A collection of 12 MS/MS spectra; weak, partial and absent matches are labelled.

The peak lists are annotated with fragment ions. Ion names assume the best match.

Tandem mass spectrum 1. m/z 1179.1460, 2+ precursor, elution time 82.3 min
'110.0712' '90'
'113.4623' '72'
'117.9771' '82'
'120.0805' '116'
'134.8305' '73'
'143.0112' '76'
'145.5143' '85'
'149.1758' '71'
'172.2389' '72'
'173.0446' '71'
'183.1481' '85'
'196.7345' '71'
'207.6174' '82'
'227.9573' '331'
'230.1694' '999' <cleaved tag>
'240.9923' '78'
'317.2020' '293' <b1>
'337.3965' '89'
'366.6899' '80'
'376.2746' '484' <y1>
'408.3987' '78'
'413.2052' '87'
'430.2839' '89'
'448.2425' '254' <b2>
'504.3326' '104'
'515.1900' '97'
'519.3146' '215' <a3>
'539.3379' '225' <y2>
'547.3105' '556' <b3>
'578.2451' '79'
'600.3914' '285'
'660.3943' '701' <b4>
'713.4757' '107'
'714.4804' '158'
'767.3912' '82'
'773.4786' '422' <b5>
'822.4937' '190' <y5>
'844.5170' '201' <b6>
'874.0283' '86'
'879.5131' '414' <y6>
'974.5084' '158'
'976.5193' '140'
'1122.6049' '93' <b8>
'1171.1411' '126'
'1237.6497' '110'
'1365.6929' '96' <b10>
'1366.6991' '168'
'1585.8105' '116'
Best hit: [TMT6plex]-SMVLIAYDNEIGPSVYK[TMT6plex] (confidence 99%)
Mods: a TMT 6/10/11-plex tag on the N-terminus and a TMT 6/10/11-plex tag on K17
Bond coverage: 12 of 16
Specificity: one end was not made by the enzyme

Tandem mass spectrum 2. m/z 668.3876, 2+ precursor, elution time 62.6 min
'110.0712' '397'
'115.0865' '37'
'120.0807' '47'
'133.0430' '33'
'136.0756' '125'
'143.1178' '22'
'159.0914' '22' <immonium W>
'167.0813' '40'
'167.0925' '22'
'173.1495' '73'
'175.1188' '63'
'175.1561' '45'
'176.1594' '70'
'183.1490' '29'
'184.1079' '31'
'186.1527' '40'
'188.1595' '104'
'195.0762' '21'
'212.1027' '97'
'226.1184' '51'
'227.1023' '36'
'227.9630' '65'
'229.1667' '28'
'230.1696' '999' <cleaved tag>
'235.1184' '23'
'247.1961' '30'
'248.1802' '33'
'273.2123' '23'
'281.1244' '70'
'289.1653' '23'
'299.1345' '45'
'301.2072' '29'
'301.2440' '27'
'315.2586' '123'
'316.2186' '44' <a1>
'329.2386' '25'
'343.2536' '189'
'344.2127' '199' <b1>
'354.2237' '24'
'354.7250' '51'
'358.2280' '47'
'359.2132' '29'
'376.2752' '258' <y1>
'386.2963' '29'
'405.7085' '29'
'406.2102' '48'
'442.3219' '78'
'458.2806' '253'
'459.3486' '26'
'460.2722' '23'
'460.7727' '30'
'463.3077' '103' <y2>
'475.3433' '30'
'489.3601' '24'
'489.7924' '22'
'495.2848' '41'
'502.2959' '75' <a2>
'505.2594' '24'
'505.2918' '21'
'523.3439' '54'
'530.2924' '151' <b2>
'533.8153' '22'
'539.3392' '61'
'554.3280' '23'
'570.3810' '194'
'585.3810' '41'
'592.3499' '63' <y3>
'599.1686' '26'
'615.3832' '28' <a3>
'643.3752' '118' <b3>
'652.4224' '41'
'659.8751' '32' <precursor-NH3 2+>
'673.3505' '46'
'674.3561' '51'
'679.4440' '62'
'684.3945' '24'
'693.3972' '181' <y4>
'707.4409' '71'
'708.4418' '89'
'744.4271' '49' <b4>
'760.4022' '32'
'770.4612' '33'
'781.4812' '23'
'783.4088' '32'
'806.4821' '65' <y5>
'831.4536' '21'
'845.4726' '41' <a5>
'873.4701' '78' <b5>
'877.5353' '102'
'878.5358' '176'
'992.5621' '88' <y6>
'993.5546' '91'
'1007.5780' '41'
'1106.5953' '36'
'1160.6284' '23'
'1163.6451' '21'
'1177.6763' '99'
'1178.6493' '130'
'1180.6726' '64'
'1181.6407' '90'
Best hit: [TMT6plex]-NWLTESK[TMT6plex] (confidence 99%)
Mods: a TMT 6/10/11-plex tag on the N-terminus and a TMT 6/10/11-plex tag on K7
Bond coverage: 6 of 6
Specificity: one end was not made by the enzyme

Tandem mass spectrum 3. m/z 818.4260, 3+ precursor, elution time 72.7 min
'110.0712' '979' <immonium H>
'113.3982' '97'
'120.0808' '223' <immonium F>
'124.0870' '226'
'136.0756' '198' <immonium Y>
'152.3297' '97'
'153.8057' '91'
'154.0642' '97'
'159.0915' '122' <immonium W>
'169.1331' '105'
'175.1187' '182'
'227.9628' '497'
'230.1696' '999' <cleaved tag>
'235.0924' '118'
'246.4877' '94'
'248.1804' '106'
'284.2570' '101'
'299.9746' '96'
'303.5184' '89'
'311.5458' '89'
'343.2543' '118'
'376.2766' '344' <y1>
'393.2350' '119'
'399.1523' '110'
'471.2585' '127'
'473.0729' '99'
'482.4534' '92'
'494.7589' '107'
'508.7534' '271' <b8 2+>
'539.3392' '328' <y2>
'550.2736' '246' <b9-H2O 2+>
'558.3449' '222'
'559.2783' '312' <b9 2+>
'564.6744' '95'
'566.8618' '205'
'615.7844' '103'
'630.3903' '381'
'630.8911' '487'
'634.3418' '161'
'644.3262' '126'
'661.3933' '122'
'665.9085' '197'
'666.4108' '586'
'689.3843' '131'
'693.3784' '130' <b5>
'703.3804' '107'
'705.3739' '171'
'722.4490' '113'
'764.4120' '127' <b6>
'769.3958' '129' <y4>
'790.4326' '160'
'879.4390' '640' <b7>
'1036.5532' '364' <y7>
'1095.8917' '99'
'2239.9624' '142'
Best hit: [TMT6plex]-AGFTSADHTWLPVADDYK[TMT6plex] at M+1 (confidence 99%)
Mods: a TMT 6/10/11-plex tag on the N-terminus and a TMT 6/10/11-plex tag on K18
Bond coverage: 9 of 17

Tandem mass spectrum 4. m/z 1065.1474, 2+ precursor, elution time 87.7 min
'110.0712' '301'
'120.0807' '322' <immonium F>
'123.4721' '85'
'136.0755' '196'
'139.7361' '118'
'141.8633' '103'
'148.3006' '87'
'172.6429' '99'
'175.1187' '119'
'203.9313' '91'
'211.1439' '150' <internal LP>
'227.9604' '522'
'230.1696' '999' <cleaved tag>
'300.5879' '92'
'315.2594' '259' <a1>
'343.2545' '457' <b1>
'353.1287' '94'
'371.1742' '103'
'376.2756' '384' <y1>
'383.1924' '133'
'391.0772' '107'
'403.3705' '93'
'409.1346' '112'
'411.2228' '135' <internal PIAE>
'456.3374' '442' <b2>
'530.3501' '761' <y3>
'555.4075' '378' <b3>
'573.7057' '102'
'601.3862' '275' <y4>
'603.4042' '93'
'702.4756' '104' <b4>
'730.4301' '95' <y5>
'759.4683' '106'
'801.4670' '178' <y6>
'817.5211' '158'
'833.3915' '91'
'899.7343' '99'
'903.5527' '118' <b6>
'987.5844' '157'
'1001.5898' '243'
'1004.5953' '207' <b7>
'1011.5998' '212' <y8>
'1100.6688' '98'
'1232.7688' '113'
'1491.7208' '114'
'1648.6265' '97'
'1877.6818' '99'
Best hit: [TMT6plex]-LLVFNSTLPIAEAPGK[TMT6plex] at M+1 (confidence 99%)
Mods: a TMT 6/10/11-plex tag on the N-terminus and a TMT 6/10/11-plex tag on K16
Bond coverage: 12 of 15

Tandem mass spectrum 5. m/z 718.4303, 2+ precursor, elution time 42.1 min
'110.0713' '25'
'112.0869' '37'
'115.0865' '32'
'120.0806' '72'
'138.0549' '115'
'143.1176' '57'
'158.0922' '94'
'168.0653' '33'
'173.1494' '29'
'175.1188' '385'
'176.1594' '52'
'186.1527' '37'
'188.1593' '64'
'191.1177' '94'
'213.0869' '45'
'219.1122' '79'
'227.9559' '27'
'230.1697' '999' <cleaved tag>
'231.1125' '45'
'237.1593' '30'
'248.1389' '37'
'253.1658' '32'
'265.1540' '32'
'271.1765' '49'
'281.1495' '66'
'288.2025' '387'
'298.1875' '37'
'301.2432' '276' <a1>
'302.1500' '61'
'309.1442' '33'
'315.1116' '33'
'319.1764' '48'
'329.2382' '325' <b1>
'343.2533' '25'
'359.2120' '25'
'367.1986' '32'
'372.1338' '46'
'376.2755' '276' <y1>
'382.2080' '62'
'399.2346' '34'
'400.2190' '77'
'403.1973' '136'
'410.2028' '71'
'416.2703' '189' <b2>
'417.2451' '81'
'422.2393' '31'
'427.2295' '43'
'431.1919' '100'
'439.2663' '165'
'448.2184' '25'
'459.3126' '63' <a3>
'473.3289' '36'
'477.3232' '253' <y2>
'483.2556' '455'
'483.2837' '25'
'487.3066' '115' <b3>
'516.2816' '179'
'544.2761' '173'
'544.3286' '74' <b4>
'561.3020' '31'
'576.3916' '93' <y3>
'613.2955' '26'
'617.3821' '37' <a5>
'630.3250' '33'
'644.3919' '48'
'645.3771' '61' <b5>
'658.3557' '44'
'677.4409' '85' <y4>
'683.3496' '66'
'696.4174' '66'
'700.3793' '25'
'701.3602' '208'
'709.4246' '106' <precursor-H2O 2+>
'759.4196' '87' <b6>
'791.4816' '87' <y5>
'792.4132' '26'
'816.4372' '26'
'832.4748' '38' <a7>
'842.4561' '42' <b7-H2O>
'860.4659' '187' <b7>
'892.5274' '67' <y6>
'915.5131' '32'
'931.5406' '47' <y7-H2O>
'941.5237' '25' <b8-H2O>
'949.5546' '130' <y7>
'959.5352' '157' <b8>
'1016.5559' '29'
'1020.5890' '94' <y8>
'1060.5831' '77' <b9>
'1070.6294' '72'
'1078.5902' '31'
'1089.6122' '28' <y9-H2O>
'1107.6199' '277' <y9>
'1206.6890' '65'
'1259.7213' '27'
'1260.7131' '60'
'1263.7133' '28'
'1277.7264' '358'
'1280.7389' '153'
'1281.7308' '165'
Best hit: [TMT6plex]-VSAGTNTVTK[TMT6plex] (confidence 99%)
Mods: a TMT 6/10/11-plex tag on the N-terminus and a TMT 6/10/11-plex tag on K10
Bond coverage: 9 of 9
Specificity: one end was not made by the enzyme

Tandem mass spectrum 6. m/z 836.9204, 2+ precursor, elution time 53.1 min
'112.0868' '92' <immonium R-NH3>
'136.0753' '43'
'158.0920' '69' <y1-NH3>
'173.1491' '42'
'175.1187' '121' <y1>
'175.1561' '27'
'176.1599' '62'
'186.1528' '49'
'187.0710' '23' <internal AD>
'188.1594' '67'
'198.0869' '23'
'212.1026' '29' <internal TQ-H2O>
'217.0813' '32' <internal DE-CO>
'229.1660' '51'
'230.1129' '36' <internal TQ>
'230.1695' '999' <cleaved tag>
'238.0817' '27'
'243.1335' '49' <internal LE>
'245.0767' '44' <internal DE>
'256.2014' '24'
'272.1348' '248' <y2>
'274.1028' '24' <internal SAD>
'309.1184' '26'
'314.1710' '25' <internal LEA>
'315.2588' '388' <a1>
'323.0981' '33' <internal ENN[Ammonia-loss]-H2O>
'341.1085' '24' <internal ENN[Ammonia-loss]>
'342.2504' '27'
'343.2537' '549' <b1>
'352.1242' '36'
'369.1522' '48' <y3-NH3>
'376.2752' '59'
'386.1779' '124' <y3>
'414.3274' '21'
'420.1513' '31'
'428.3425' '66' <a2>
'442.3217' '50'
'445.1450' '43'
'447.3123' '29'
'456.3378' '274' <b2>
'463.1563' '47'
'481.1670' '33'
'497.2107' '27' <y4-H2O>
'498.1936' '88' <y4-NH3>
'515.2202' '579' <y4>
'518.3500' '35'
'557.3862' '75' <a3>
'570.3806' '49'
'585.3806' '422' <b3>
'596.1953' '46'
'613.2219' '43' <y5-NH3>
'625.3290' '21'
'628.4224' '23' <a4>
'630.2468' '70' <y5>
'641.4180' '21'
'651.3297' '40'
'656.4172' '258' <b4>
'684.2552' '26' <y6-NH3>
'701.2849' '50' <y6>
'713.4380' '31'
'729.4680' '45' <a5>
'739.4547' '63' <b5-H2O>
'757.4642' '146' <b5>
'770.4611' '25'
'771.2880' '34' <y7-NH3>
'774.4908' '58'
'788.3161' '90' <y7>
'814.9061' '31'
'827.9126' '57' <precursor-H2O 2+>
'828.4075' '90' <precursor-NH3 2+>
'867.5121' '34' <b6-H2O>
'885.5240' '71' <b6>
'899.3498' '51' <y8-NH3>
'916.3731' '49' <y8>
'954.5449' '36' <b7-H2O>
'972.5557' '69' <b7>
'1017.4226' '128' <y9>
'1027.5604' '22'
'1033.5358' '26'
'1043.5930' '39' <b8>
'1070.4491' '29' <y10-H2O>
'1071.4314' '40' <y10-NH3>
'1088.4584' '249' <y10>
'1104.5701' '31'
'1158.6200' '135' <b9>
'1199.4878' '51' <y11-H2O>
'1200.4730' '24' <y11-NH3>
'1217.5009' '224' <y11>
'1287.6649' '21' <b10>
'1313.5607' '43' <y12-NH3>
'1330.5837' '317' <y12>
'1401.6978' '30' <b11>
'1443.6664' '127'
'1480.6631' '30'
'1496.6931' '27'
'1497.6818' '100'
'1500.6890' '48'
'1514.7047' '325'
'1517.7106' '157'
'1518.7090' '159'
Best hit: [TMT6plex]-LLEATQSADENN[Ammonia-loss]R (confidence 80%); [TMT6plex]-LLEATQSADEN[Ammonia-loss]NR (confidence 10%)
The peaks do not settle the modification site.

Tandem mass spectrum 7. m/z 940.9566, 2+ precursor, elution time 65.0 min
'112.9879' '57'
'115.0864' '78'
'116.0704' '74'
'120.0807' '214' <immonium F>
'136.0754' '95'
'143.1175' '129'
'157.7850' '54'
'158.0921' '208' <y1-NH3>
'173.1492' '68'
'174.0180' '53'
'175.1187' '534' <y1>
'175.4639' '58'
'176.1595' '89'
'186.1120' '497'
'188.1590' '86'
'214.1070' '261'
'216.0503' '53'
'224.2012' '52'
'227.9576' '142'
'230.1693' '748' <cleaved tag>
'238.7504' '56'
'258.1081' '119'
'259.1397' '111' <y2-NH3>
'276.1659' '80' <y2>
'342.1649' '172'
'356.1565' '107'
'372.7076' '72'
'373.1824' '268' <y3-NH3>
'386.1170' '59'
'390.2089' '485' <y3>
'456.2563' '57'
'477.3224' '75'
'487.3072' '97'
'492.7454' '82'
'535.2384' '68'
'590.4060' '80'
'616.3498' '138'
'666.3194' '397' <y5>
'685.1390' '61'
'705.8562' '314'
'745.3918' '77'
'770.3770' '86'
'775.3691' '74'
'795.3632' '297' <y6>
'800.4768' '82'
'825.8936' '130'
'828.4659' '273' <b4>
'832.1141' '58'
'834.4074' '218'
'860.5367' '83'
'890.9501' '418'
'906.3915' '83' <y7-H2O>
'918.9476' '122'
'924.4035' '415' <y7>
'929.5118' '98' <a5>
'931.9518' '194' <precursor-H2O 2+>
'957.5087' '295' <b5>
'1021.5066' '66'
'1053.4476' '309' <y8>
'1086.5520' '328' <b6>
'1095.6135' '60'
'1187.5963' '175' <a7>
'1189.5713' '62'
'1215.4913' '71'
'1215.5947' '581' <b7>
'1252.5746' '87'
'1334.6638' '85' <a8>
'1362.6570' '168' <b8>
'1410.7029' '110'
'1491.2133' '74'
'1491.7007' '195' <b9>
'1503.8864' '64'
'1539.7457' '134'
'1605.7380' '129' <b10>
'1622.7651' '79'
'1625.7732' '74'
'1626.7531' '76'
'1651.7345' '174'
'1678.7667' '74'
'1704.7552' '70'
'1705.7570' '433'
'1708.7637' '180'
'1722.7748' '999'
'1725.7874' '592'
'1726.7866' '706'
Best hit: [TMT6plex]-IQEK[Succinyl]EEEFENTR (confidence 90%)
Mods: a TMT 6/10/11-plex tag on the N-terminus and succinylation on K4
Bond coverage: 8 of 11

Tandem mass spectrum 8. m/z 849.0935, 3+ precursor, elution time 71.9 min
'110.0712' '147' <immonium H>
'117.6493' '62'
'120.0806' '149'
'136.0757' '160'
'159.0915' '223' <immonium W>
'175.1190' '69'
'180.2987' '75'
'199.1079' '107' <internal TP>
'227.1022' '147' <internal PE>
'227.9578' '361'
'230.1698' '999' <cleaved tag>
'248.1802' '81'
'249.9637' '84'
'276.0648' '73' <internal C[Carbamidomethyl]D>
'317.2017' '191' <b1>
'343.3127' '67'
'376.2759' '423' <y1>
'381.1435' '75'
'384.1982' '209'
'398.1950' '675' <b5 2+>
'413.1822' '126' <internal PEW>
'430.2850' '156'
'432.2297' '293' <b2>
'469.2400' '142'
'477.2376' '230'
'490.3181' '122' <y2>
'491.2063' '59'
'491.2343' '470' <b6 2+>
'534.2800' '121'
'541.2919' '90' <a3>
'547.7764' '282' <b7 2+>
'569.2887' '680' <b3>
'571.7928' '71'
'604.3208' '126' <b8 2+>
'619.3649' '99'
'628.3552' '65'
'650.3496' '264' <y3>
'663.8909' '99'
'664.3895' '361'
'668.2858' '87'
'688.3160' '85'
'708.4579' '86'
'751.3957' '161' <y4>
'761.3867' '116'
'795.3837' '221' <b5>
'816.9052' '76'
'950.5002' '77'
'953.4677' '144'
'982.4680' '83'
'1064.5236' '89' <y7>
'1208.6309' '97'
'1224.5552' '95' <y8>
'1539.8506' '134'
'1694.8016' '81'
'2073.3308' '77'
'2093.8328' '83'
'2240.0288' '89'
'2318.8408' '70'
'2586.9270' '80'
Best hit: [TMT6plex]-SDHPEWILLC[Carbamidomethyl]DTPTC[Carbamidomethyl]NK[TMT6plex] at M+1 (confidence 99%)
Mods: a TMT 6/10/11-plex tag on the N-terminus, carbamidomethylation on C10, carbamidomethylation on C15 and a TMT 6/10/11-plex tag on K17
Bond coverage: 13 of 16

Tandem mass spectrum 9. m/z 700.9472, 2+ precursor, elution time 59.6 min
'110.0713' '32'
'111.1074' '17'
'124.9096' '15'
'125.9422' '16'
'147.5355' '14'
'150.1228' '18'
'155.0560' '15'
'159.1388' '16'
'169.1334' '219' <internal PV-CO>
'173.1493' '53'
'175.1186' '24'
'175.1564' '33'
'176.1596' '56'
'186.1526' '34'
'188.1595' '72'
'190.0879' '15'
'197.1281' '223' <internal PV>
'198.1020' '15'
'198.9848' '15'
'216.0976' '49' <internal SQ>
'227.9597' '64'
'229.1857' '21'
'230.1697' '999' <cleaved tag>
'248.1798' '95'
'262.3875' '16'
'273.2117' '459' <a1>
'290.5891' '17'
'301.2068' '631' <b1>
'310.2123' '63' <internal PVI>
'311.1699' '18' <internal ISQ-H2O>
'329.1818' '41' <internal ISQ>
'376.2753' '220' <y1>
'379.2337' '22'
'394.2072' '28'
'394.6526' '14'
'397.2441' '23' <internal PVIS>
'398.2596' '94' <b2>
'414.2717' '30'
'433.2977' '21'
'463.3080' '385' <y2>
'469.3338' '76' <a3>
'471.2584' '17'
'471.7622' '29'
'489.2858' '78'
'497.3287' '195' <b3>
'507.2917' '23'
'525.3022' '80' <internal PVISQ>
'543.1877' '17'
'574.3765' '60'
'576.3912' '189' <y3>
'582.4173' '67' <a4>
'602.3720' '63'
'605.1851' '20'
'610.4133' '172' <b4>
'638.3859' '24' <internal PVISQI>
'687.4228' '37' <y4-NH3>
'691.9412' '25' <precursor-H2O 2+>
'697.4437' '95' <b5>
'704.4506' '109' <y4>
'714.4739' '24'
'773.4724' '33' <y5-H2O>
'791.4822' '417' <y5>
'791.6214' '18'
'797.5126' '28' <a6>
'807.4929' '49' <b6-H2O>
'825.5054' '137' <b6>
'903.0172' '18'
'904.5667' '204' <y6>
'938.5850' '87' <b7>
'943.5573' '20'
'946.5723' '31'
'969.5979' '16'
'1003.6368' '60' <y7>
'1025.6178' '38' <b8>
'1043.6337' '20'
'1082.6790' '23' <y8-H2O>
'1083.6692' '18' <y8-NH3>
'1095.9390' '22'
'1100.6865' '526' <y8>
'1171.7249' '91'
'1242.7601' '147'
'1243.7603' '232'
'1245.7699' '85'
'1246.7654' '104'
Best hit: [TMT6plex]-APVISQISK[TMT6plex] (confidence 99%)
Mods: a TMT 6/10/11-plex tag on the N-terminus and a TMT 6/10/11-plex tag on K9
Bond coverage: 8 of 8
Specificity: one end was not made by the enzyme

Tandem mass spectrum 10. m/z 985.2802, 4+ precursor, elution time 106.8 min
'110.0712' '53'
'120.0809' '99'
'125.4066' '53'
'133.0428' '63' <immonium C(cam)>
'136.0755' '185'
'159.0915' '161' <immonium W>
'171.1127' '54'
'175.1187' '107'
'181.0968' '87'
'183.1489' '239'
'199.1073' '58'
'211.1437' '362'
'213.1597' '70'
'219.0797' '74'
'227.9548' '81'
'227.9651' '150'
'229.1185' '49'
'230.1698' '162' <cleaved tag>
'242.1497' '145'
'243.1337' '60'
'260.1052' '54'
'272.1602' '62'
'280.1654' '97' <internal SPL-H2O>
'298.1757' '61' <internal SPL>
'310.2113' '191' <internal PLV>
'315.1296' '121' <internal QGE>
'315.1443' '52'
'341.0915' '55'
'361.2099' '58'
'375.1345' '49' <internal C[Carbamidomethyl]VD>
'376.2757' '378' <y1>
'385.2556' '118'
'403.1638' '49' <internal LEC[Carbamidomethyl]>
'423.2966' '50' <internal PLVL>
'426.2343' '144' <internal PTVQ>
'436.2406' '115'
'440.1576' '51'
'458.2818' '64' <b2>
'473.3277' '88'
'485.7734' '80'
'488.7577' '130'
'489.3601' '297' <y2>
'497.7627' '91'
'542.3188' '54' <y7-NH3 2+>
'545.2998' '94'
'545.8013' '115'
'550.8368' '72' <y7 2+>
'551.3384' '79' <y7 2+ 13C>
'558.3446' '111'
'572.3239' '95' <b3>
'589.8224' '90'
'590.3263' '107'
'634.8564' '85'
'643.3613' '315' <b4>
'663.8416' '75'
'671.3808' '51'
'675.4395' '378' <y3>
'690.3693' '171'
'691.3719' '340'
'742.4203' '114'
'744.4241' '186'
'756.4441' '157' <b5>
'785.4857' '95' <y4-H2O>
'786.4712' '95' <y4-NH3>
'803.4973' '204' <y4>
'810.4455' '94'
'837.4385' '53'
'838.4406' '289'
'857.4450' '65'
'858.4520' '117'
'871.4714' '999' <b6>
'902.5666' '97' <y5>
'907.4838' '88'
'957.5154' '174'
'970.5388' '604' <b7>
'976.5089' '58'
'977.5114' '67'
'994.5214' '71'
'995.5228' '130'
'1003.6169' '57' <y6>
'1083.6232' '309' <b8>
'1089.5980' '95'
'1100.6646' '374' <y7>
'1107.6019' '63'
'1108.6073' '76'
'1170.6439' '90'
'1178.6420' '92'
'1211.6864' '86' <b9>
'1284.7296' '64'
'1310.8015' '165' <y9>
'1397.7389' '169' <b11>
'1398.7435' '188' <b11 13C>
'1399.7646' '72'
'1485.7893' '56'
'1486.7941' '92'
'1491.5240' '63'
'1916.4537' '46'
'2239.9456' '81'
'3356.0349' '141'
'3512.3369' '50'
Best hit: [TMT6plex]-LDNALDVLQGEPLVLEC[Carbamidomethyl]C[Carbamidomethyl]VDGSPLPTVQWLK[TMT6plex] at M+1 (confidence 99%)
Mods: a TMT 6/10/11-plex tag on the N-terminus, carbamidomethylation on C17, carbamidomethylation on C18 and a TMT 6/10/11-plex tag on K31
Bond coverage: 17 of 30

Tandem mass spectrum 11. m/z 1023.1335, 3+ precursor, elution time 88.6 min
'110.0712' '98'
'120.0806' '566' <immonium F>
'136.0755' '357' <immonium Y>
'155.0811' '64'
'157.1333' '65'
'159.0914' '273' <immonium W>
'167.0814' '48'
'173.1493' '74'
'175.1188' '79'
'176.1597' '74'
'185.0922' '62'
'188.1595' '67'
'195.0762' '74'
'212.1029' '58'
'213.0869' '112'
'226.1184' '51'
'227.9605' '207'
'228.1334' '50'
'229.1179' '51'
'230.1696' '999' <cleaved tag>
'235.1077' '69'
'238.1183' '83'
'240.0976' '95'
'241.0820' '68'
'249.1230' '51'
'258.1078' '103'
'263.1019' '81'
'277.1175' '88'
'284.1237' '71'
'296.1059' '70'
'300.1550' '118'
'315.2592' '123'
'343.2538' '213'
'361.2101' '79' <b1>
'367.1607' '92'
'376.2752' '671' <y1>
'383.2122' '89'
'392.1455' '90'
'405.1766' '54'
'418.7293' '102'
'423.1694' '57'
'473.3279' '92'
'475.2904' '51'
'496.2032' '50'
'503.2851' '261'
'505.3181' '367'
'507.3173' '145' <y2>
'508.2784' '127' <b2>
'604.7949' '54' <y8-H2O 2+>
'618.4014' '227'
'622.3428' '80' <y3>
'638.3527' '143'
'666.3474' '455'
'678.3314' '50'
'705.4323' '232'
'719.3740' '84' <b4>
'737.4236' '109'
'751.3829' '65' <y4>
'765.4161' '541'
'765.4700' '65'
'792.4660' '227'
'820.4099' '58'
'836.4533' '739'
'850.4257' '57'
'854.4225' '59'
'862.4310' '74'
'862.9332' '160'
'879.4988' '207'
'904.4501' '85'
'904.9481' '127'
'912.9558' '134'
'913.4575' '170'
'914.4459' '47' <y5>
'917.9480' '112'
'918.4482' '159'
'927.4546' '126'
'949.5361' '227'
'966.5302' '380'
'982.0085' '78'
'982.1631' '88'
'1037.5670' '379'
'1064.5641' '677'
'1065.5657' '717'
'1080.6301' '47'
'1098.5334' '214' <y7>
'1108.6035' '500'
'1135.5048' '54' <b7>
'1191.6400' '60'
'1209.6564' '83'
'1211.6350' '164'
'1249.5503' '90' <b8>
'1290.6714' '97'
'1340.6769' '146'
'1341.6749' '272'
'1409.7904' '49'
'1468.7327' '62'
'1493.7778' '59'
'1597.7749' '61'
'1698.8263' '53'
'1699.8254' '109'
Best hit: [TMT6plex]-MFPNWDDNYWQNQPSYEDMK[TMT6plex] at M+1 (confidence 98%)
Mods: a TMT 6/10/11-plex tag on the N-terminus and a TMT 6/10/11-plex tag on K20
Bond coverage: 11 of 19

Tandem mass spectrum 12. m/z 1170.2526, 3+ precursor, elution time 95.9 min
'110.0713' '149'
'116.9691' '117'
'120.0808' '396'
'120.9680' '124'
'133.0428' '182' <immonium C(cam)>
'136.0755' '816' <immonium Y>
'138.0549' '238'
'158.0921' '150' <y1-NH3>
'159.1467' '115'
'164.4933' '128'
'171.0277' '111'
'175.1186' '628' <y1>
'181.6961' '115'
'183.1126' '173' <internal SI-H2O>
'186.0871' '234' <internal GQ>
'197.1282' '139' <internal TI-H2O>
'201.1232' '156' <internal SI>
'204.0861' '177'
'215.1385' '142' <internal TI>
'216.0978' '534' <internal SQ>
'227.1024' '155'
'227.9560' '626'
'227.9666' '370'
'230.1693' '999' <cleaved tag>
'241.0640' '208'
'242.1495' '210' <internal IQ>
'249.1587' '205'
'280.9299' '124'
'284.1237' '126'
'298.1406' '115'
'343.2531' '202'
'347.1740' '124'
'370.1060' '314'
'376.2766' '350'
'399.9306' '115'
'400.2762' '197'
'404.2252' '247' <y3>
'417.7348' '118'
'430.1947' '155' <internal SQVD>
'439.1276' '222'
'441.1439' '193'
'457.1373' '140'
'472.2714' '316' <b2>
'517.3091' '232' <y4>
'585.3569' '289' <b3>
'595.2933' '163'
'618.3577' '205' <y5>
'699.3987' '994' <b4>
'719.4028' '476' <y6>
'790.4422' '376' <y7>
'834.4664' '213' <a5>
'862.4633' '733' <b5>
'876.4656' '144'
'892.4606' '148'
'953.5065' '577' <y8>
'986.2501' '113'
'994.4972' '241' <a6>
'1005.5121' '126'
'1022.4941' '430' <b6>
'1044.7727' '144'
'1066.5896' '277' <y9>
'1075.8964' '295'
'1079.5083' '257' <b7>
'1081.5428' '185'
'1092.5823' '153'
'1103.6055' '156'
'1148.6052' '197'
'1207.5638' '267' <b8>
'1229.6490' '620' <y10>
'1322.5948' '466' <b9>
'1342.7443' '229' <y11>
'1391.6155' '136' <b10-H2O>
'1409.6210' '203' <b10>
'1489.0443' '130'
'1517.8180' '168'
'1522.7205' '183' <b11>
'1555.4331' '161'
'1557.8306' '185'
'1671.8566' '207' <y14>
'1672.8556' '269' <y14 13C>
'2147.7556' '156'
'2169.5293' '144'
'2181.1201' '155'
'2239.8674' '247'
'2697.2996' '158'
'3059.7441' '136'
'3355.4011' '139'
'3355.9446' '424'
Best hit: [TMT6plex]-QNLNYC[Carbamidomethyl]GQDSISQVDVDLYLYATTIQTR at M+1 (confidence 98%)
Mods: a TMT 6/10/11-plex tag on the N-terminus and carbamidomethylation on C6
Bond coverage: 21 of 27

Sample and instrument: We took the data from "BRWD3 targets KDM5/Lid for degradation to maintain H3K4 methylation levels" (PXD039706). The sample material stems from Drosophila melanogaster. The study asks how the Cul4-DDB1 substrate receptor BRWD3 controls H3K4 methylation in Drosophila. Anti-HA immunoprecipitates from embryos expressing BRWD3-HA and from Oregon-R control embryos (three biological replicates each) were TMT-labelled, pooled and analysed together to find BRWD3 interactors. Recorded for this sample: material: embryos; time: 18-24 h after egg laying; extract: anti-HA immunoprecipitation; mixed conditions: BRWD3-HA IP and Oregon-R control IP, 3 replicates each. Digest: trypsin. The mass spectrometer used was Orbitrap Fusion, with HCD as the fragmentation method.